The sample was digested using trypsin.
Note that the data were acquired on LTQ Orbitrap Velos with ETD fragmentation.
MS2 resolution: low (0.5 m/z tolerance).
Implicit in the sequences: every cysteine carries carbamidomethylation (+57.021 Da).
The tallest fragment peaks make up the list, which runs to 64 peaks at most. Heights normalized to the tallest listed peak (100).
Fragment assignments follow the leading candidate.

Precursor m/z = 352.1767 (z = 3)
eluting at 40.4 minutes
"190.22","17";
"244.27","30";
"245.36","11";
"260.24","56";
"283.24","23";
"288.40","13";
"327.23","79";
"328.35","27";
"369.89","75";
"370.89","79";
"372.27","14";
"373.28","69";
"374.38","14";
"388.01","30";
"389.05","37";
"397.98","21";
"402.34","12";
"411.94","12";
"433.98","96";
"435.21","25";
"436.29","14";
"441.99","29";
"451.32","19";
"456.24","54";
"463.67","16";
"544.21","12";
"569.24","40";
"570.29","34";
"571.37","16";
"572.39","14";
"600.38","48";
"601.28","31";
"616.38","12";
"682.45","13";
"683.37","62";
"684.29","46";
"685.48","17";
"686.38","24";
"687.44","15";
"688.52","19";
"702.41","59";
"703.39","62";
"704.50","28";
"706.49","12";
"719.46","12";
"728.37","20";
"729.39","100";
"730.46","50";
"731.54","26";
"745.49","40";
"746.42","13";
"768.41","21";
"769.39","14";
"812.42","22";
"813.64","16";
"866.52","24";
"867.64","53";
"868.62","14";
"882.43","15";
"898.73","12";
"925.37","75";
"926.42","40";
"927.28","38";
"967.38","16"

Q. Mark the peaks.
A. c2 at 190.22; z2 at 244.27; c3 at 327.23; z3 at 373.28; z7^2+ at 433.98; c4 at 456.24; c5 at 569.24; z5 at 600.38; c6 at 683.37; z6 at 729.39; c7 at 812.42; z7 at 866.52; c8 at 925.37

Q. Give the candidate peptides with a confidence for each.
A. GDHELNEIK (prob. 99%)